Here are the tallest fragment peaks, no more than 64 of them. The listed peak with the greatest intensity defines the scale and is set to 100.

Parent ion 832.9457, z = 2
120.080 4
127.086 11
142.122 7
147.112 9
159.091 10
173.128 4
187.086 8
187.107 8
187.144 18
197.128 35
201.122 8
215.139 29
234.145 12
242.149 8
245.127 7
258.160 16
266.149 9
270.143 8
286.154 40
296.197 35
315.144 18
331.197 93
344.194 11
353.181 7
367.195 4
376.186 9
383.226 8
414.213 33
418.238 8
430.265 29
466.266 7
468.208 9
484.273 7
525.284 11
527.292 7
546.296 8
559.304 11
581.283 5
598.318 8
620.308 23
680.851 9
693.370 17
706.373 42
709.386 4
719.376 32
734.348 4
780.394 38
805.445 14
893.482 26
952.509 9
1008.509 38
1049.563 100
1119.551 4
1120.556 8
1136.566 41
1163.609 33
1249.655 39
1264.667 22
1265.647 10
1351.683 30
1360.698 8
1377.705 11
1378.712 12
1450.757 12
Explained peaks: Imm-F at 120.080, y1 at 147.112, TV-CO internal at 173.128, VS internal at 187.107, a2 at 187.144, b2-H2O at 197.128, TV internal at 201.122, b2 at 215.139, y2 at 234.145, PF internal at 245.127, b3-H2O at 296.197, y3 at 331.197, PFV internal at 344.194, VFE internal at 376.186, b4-H2O at 383.226, y4 at 430.265, b5-H2O at 484.273, y9++ at 525.284, y5 at 559.304, b6-H2O at 598.318, PFVFE internal at 620.308, y6 at 706.373, PFVFEV internal at 719.376, y7 at 805.445, y8 at 952.509, y9 at 1049.563, y10 at 1163.609, y11 at 1264.667, y12 at 1351.683, y13 at 1450.757
Sequences that fit:
1. LTVSTNPFVFEVPSK (0.99)
PTMs: none | Calculated mass: 1663.8821 Da | Precursor error: -3.2 ppm | Bond coverage: 13 of 14

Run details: The origin of the sample is Homo sapiens. Fragmentation type: HCD.